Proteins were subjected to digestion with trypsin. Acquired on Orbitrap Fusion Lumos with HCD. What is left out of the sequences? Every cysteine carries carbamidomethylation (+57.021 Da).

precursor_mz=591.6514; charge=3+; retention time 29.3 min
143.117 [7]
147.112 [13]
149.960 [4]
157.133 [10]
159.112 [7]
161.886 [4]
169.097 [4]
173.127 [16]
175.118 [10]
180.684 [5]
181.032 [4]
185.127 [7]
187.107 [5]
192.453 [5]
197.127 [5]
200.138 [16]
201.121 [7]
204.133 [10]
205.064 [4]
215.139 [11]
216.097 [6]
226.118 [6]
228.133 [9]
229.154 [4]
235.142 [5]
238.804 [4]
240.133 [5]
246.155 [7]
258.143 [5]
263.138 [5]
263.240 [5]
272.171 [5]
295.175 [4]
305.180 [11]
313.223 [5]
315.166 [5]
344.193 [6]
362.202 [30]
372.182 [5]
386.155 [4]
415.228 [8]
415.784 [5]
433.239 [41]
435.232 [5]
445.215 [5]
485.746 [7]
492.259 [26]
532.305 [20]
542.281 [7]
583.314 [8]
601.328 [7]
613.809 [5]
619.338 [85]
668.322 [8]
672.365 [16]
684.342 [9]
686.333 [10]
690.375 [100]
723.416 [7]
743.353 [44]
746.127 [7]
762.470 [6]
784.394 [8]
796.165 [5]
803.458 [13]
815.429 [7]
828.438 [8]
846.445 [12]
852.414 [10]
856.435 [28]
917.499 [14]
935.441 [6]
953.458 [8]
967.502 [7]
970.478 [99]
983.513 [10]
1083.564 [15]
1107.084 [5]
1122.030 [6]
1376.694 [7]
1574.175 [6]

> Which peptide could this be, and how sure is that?
KLAEEN(+0.98)GINIASVAGTGK
Assignment confidence: secure
Other contenders: -

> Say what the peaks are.
ion	m/z
y1	147.112
y2	204.133
y3	305.180
y4	362.202
y5	433.239
y6	532.305
y7	619.338
y8	690.375
y9	803.458
y10	917.499
b3	313.223
b6	686.333
b7	743.353
b7^2	372.182
b8	856.435
b9	970.478
b9^2	485.746
b10	1083.564
b10^2	542.281
y2-NH3	187.107
y4-H2O	344.193
y5-H2O	415.228
y6-NH3^2	258.143
y7-H2O	601.328
y8-H2O	672.365
b6-H2O	668.322
b9-NH3	953.458
a8	828.438
LA-CO internal	157.133
LA internal	185.127
IN-CO internal	200.138
GTG internal	216.097
IN internal	228.133
SVAG internal	315.166

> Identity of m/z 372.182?
The annotation at m/z 372.182 is b7^2, which stands for the first 7 residues (KLAEENG), charge 2+.

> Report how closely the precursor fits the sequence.
Expected m/z 591.6511; deviation +0.4 ppm.

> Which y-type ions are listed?
y1, y2, y3, y4, y5, y6, y7, y8, y9 and y10.

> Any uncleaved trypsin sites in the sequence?
1, on the C-terminal side of K1.